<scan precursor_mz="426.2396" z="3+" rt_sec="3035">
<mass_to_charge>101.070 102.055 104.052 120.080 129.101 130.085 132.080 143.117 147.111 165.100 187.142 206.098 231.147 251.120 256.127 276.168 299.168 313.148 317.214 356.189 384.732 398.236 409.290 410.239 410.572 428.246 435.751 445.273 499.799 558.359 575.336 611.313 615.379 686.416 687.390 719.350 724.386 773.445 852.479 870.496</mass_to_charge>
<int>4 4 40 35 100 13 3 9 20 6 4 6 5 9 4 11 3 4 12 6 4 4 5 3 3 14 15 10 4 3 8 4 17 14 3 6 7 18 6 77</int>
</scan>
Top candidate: MFKPSAGLQGIK, probability 99%
Modifications: none
Matched intensity: 85%
Bonds covered: 9 of 11
Fragment annotation:
101.070,immonium Q
104.052,immonium M
120.080,immonium F
129.101,y1-H2O
130.085,y1-NH3
147.111,y1
251.120,a2
256.127,int. PSA
276.168,int. FK
299.168,int. GLQ
313.148,int. PSAG
317.214,y3
356.189,int. GLQG
428.246,y4-NH3
435.751,y9++
445.273,y4
499.799,y10++
558.359,y5
615.379,y6
686.416,y7
719.350,b7
773.445,y8
852.479,y9-H2O
870.496,y9

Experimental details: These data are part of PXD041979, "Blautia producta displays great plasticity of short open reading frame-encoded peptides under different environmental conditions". The sample was taken from Blautia producta ATCC 27340 = DSM 2950. Sample details: strain: DSM 2950; genome: CP039126; material: cells; time: exponential phase; medium: YCFA; extract: low-molecular-weight fraction, basic depletion (ACN/TEAB). Peptides were produced with trypsin as the protease. Dissociation method: HCD.